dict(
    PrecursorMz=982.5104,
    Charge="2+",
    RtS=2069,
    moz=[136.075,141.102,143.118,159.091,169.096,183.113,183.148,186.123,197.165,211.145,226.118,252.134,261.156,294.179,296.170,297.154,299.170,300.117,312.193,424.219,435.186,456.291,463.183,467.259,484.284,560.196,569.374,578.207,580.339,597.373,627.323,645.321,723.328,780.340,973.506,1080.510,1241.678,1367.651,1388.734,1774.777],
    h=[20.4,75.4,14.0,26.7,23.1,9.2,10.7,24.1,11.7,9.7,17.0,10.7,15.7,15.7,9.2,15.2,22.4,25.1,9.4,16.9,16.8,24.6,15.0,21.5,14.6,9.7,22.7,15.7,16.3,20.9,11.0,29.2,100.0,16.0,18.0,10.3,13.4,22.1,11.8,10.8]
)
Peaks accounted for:
136.075,imm Y
183.148,int(LP-CO)
186.123,b1
211.145,int(LP)
261.156,y2
294.179,int(PLT-H2O)
296.170,b2-H2O
297.154,b2-NH3
299.170,int(QGL)
300.117,int(DPS)
312.193,int(PLT)
424.219,y3
435.186,int(TFAD)
456.291,a4
463.183,int(PSDY)
467.259,b4-NH3
484.284,b4
569.374,a5
580.339,b5-NH3
597.373,b5
645.321,int(PLTFAD)
723.328,y6
973.506,precursor-H2O²⁺
1241.678,b11
1367.651,y12
Call: [+57.0215]-KQGLLPLTFADPSDYNK - 0.25; K[+57.0215]QGLLPLTFADPSDYNK - 0.15
Observed mass: 1963.006 Da

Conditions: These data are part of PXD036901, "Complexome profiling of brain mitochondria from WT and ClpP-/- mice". Organism of origin: Mus musculus. Cleavage enzyme: trypsin. Acquired on Q Exactive with HCD.